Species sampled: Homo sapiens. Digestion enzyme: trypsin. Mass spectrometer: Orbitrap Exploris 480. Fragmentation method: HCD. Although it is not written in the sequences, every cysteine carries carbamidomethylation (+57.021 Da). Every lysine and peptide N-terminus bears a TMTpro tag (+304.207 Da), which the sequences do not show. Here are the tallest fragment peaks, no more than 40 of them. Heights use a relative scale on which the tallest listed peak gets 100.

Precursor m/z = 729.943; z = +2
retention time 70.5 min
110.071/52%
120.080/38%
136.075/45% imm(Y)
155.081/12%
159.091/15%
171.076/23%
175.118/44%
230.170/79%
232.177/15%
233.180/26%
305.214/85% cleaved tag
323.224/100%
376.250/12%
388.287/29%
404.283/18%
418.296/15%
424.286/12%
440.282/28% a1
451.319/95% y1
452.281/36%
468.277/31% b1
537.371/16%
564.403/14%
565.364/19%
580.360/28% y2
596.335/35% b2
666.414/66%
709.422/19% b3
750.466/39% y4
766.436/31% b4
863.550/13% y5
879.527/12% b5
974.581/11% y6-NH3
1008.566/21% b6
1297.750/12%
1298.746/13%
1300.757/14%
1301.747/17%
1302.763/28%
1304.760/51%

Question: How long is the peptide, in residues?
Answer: 7 residues in total.

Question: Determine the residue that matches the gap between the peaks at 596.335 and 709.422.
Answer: Subtraction gives 113.087, which matches the residue mass of leucine or isoleucine (L/I) (113.084).

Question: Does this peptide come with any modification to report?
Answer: No, there is none to report.

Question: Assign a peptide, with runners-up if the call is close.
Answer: YQLGIEK (99%)

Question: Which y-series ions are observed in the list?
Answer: y1, y2, y4 and y5.